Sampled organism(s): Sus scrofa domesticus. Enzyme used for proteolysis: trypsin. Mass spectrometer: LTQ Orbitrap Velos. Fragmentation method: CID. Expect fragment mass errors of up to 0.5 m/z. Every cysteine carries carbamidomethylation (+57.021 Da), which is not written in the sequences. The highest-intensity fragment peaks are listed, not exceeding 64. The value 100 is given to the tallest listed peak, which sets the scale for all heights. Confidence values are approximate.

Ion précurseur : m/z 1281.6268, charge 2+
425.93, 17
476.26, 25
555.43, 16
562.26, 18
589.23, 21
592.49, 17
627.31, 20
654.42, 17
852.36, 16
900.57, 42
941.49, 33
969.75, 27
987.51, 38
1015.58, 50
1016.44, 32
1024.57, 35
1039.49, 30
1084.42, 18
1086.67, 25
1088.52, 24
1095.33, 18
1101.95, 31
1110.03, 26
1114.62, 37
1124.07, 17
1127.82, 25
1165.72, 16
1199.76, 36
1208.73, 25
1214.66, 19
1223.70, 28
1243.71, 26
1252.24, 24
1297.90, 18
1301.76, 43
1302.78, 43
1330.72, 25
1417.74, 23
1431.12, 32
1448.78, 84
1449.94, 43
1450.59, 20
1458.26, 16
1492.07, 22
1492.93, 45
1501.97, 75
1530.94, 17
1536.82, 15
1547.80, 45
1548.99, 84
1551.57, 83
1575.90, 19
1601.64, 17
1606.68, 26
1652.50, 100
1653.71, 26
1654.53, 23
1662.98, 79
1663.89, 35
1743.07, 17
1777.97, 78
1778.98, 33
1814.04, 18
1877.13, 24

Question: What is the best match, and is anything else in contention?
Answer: KVNAEGSVDDVFSQVCTHLDTLK (99%)

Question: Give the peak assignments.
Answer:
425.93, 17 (n/a)
476.26, 25 (y4)
555.43, 16 (n/a)
562.26, 18 (n/a)
589.23, 21 (n/a)
592.49, 17 (n/a)
627.31, 20 (n/a)
654.42, 17 (n/a)
852.36, 16 (n/a)
900.57, 42 (b9)
941.49, 33 (n/a)
969.75, 27 (n/a)
987.51, 38 (y8)
1015.58, 50 (b10)
1016.44, 32 (b10+i)
1024.57, 35 (n/a)
1039.49, 30 (n/a)
1084.42, 18 (n/a)
1086.67, 25 (y9)
1088.52, 24 (n/a)
1095.33, 18 (n/a)
1101.95, 31 (n/a)
1110.03, 26 (n/a)
1114.62, 37 (b11)
1124.07, 17 (n/a)
1127.82, 25 (n/a)
1165.72, 16 (n/a)
1199.76, 36 (n/a)
1208.73, 25 (b22^2 or y22-H2O^2)
1214.66, 19 (y10)
1223.70, 28 (n/a)
1243.71, 26 (b12-H2O)
1252.24, 24 (n/a)
1297.90, 18 (n/a)
1301.76, 43 (y11)
1302.78, 43 (y11+i)
1330.72, 25 (b13-H2O)
1417.74, 23 (n/a)
1431.12, 32 (n/a)
1448.78, 84 (y12)
1449.94, 43 (y12+i)
1450.59, 20 (n/a)
1458.26, 16 (n/a)
1492.07, 22 (n/a)
1492.93, 45 (n/a)
1501.97, 75 (n/a)
1530.94, 17 (y13-NH3)
1536.82, 15 (n/a)
1547.80, 45 (y13)
1548.99, 84 (n/a)
1551.57, 83 (n/a)
1575.90, 19 (b15)
1601.64, 17 (n/a)
1606.68, 26 (n/a)
1652.50, 100 (n/a)
1653.71, 26 (n/a)
1654.53, 23 (n/a)
1662.98, 79 (y14)
1663.89, 35 (y14+i)
1743.07, 17 (n/a)
1777.97, 78 (y15)
1778.98, 33 (y15+i)
1814.04, 18 (n/a)
1877.13, 24 (y16)

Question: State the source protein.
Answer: Adenylate kinase isoenzyme 1 (AK1, P00571), residues 172 to 194 (not unique: other genes encoding it, 2).

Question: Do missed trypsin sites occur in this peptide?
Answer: No cut occurred after K1, so the count is 1.